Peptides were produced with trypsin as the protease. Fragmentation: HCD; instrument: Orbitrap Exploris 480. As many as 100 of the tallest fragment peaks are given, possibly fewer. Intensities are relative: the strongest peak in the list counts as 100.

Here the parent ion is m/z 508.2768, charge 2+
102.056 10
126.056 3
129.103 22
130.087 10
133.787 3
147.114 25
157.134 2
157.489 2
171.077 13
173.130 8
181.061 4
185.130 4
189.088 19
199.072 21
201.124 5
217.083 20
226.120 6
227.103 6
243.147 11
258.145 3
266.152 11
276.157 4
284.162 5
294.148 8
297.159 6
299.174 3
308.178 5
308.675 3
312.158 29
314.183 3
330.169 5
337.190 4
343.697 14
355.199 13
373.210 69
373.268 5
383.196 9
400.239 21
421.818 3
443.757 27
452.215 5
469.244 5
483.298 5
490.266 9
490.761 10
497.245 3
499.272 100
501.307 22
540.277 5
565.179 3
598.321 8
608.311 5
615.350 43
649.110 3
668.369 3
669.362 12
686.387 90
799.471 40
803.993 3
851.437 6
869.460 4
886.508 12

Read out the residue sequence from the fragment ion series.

Taking the precursor at m/z 508.2768 with its charge of 2+, we get a neutral mass of 1014.539 Da.

We read the y series from the C-terminus, starting from water plus a proton (19.018):
y1 147.114: +128.096 = K
y2 276.157: +129.043 = E
y3 373.210: +97.053 = P
y4 501.307: +128.097 = K
y5 615.350: +114.043 = N
y6 686.387: +71.037 = A
y7 799.471: +113.084 = L/I
y8 886.508: +87.037 = S
MH+ exceeds the last y ion by 129.04, corresponding to E

Starting from a proton (1.007), the b series reads from the N-terminus:
b2 217.083: +216.076 = a gap consistent with C + L/I, or D + T, or E + S
b3 330.169: +113.086 = L/I

The match is ESLANKPEK (calculated mass 1014.535 Da). These steps cannot tell L from I.

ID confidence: 99%
Explained peaks:
a1: 102.056
y1-H2O: 129.103
y1-NH3: 130.087
y1: 147.114
int(LA-CO): 157.134
int(SL-CO): 173.130
int(LA): 185.130
a2: 189.088
b2-H2O: 199.072
int(SL): 201.124
b2: 217.083
int(PE): 227.103
int(NK): 243.147
y2-H2O: 258.145
y2: 276.157
y5-H2O^2: 299.174
y5^2: 308.178
b3-H2O: 312.158
int(ANK): 314.183
b3: 330.169
y6^2: 343.697
y3-H2O: 355.199
y3: 373.210
b4-H2O: 383.196
y7^2: 400.239
y8^2: 443.757
int(NKPE): 469.244
y4-H2O: 483.298
precursor-H2O^2: 499.272
y4: 501.307
y5-NH3: 598.321
y5: 615.350
y6-NH3: 669.362
y6: 686.387
y7: 799.471
b8-H2O: 851.437
y8: 886.508